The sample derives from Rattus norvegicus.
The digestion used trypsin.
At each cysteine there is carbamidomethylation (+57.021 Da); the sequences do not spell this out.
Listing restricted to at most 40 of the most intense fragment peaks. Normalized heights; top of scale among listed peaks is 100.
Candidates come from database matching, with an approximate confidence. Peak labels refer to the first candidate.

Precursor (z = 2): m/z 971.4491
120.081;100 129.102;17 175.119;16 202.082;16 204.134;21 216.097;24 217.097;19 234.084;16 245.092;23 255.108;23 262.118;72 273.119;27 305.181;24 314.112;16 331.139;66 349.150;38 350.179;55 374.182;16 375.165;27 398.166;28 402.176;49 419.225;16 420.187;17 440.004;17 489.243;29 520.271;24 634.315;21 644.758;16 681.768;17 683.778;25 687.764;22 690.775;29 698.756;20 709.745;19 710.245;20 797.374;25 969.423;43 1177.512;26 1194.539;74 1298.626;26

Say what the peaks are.
120.081: Imm-F
1194.539: y11
262.118: b2
331.139: b3-H2O
402.176: b4-H2O
969.423: y9
349.150: b3
398.166: int(PQGD)
273.119: int(NSA)
1177.512: y11-NH3
797.374: y7
520.271: y5
216.097: int(TN)
305.181: y3
245.092: b2-NH3
255.108: int(NSA-H2O)
204.134: y2
634.315: b6
129.102: y1-H2O
420.187: b4
419.225: y4
202.082: int(NS)

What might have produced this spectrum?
{"FNSAITNPQGDYNTNTGK": 0.99}

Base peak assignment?
The ion Imm-F gives the peak at m/z 120.081; it corresponds to the immonium ion of phenylalanine.

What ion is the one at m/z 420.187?
mz=420.187; ion=b4; description=the first 4 residues (FNSA), charge 1+